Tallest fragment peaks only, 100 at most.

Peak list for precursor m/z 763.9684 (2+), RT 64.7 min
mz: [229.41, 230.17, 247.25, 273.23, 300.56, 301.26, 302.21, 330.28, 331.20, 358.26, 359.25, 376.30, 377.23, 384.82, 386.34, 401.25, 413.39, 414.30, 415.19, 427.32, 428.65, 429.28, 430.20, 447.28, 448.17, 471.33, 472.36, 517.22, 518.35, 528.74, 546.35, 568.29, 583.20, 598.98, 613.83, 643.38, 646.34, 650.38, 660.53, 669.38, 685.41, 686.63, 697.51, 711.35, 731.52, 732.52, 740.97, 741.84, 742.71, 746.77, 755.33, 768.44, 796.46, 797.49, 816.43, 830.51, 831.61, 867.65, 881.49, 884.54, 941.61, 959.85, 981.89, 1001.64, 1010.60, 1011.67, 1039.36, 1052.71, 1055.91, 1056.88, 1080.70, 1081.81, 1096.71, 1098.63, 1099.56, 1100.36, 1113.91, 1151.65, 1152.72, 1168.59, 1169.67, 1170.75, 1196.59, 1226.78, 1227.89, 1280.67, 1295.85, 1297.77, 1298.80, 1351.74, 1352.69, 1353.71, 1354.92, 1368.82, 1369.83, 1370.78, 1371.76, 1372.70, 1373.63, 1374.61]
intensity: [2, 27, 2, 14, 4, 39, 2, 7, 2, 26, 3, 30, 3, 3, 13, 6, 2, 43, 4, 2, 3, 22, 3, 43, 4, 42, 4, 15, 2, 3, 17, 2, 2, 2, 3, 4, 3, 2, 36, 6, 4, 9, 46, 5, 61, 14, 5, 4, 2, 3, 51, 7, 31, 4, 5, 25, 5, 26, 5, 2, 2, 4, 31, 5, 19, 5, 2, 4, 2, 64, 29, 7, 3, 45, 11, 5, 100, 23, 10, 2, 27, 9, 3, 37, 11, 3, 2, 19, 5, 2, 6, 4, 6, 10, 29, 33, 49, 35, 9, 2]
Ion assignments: 376.30 is y1 | 447.28 is y2 | 546.35 is y3 | 660.53 is y4 | 731.52 is y5 | 830.51 is y6 | 1056.88 is y8 | 1113.91 is y9 | 1226.78 is y10 | 301.26 is b1 | 414.30 is b2 | 471.33 is b3 | 697.51 is b5 | 796.46 is b6 | 867.65 is b7 | 1080.70 is b9 | 1151.65 is b10 | 358.26 is y1-H2O | 429.28 is y2-H2O | 643.38 is y4-NH3 | 941.61 is y7-H2O | 1096.71 is y9-NH3 | 273.23 is a1 | 386.34 is a2 | 1052.71 is a9 | 755.33 is precursor-H2O^2 | 377.23 is y1+i | 415.19 is b2+i | 430.20 is y2-H2O+i | 448.17 is y2+i | 472.36 is b3+i | 732.52 is y5+i | 797.49 is b6+i | 831.61 is y6+i | 1081.81 is b9+i | 1152.72 is b10+i | 1227.89 is y10+i
Sequences that fit:
1) [TMT6plex]-ALGPEVANVAK[TMT6plex], very strong
Molecular formula: C63[13C]8H121N15[15N]2O19
Monoisotopic mass: 1525.9234 Da
Precursor mass error: -0.7 ppm
Backbone bonds with an ion: 9 of 10
Protein match: Polymeric immunoglobulin receptor (PIGR, P01833)
Protein positions: 258-268
Precursor neutral mass: 1525.922 Da
Termini: one end was not made by the enzyme
Order not fixed by the main ion series: P4-E5

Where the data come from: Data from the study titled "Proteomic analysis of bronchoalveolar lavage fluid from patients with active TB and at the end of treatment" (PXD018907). The sample analysed here came from Homo sapiens. Experimental condition: material: bronchoalveolar lavage fluid supernatant; mixed groups: active TB pretreatment and end of treatment in one TMT set; extract: albumin and IgG depleted, C18 StageTip fractionated peptides; fraction: fraction 4. Protein digestion was performed with trypsin. Which instrument and fragmentation? Orbitrap Fusion Lumos and CID. MS2 resolution: low (0.5 m/z tolerance).